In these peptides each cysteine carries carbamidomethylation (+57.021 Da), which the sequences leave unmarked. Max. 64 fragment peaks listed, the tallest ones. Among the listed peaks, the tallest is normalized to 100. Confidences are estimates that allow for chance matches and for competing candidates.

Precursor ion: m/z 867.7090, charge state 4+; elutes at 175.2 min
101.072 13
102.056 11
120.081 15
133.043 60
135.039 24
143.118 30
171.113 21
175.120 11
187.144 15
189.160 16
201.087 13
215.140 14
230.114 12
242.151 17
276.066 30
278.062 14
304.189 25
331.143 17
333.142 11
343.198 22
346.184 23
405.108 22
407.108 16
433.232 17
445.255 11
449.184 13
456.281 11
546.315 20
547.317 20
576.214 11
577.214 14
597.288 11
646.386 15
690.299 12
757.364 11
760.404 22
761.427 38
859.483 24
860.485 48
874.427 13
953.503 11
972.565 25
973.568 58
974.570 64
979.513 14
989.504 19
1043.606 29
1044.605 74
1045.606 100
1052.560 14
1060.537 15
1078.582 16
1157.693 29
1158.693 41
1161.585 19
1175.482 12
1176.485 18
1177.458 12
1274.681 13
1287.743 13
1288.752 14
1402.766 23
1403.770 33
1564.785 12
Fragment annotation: immonium Q at 101.072 | immonium E at 102.056 | y1 at 175.120 | a2 at 187.144 | b2 at 215.140 | b3 at 343.198 | y3 at 346.184 | y4 at 445.255 | b4 at 456.281 | b9 at 953.503 | y9 at 989.504 | b10 at 1052.560 | y10 at 1060.537 | y11 at 1161.585 | y12 at 1274.681
Likeliest peptide: TLQLPVDDAVISESTPIAETILTASNETLVGNR
Match probability: 90%
Chemical formula: C149H251N39O55
Monoisotopic mass: 3466.8043 Da
Precursor mass error: +0.8 ppm
Bond coverage: 12 of 32
Specificity: one end was not made by the enzyme
Order not shown by the fragments: T1-L2, P5-A9, I11-I21, S25-L29, G31-N32

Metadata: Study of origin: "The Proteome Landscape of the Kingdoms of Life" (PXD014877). Conditions of this sample: organism: Gallus gallus; fraction: high-pH fraction 7. The protease used was trypsin. Tandem mass spectra were obtained on Q Exactive by means of HCD fragmentation.